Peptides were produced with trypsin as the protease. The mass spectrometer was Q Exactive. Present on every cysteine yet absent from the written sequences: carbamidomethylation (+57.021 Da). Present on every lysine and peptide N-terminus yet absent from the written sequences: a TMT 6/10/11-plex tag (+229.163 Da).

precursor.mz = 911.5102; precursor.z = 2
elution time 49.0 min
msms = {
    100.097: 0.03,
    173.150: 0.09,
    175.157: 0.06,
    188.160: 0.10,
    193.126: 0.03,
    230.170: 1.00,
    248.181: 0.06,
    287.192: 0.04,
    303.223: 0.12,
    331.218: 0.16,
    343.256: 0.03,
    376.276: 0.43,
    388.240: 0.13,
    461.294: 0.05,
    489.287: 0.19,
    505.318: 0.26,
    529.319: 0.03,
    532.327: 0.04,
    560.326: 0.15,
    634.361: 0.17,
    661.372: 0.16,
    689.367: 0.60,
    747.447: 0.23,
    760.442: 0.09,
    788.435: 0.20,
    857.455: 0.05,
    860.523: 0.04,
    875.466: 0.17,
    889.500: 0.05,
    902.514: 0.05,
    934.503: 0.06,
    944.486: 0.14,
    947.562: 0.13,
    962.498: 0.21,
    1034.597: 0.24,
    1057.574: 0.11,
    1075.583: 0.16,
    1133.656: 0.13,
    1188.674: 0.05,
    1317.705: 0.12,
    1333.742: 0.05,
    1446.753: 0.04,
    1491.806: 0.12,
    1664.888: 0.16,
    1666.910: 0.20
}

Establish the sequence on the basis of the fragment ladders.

Precursor neutral mass is 1821.006 Da (m/z 911.5102, charge state 2+).

y ladder from the C-terminus, baseline water + proton = 19.018:
y1 376.276: +357.258 = K(+229.16)
y2 505.318: +129.042 = E
y3 634.361: +129.043 = E
y4 747.447: +113.086 = L/I
y5 860.523: +113.076 = L/I
y6 947.562: +87.039 = S
y7 1034.597: +87.035 = S
y8 1133.656: +99.059 = V
y10 1333.742: +200.086 = a gap that fits A + E (order open)
y12 1491.806: +158.064 = a gap that fits A + S, or G + T (order open)
How far from the last y ion to MH+? 330.21 = T with the terminal +229.16

b ions read from the N-terminal end; the starting point is a proton (1.007):
b1 331.218: +330.211 = T with the terminal +229.16
b2 388.240: +57.022 = G
b3 489.287: +101.047 = T
b4 560.326: +71.039 = A
b5 689.367: +129.041 = E
b6 788.435: +99.068 = V
b7 875.466: +87.031 = S
b8 962.498: +87.032 = S
b9 1075.583: +113.085 = L/I
b10 1188.674: +113.091 = L/I
b11 1317.705: +129.031 = E
b12 1446.753: +129.048 = E
From the final b ion to the full peptide (MH+, water subtracted): 357.25 = K(+229.16)

The match is the peptide TGTAEVSSILEEK. Its calculated mass is 1821.014 Da. Telling L from I takes more than these masses.

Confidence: 99%
Fragment assignments: 230.170 [intact tag], 303.223 [a_1], 331.218 [b_1], 376.276 [y_1], 388.240 [b_2], 461.294 [a_3], 489.287 [b_3], 505.318 [y_2], 532.327 [a_4], 560.326 [b_4], 634.361 [y_3], 661.372 [a_5], 689.367 [b_5], 747.447 [y_4], 760.442 [a_6], 788.435 [b_6], 857.455 [b_7-H2O], 860.523 [y_5], 875.466 [b_7], 902.514 [parent-H2O²⁺], 934.503 [a_8], 944.486 [b_8-H2O], 947.562 [y_6], 962.498 [b_8], 1034.597 [y_7], 1057.574 [b_9-H2O], 1075.583 [b_9], 1133.656 [y_8], 1188.674 [b_10], 1317.705 [b_11], 1333.742 [y_10], 1446.753 [b_12], 1491.806 [y_12]